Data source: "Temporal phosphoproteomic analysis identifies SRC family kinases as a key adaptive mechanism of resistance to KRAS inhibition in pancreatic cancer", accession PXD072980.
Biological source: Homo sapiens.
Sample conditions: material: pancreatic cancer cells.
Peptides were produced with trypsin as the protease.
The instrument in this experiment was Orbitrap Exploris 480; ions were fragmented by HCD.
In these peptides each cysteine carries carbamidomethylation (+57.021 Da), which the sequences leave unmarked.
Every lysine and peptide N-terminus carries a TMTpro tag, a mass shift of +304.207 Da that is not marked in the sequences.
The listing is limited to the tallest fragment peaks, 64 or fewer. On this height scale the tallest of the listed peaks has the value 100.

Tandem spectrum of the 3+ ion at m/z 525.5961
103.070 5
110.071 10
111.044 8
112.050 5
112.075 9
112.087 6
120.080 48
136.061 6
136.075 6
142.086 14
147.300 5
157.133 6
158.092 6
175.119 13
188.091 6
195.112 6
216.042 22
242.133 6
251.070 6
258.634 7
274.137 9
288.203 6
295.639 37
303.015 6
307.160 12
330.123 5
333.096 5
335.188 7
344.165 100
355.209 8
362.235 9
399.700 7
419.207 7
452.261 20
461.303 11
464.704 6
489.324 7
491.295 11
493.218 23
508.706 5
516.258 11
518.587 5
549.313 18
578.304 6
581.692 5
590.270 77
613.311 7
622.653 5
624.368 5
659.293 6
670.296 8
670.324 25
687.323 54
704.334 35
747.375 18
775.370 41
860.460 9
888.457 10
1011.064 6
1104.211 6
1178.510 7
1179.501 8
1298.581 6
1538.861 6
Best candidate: GVY(+79.97)AIPPSACR, 99%
Elemental formula: C60[13C]7H109N16[15N]2O21PS | Calculated monoisotopic mass: 1573.7649 Da | Precursor mass error: +1.0 ppm | Share of listed intensity explained: 56% | Bonds covered: 8 of 10 | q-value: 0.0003 | Protein match: Enhancer of filamentation 1 (NEDD9, Q14511) | Neutral mass: 1573.766 Da | Order not fixed by the main ion series: S8-C10
Identified fragments: R-NH3 immonium 112.087, Y immonium 136.075, y1-NH3+ 158.092, y1+ 175.119, int PP 195.112, Y(ph) immonium 216.042, y5++ 295.639, y6++ 344.165, b1+ 362.235, b2+ 461.303, y4+ 493.218, y5+ 590.270, y6-NH3+ 670.296, y6+ 687.323, b3+ 704.334, a4+ 747.375, b4+ 775.370, a5+ 860.460, b5+ 888.457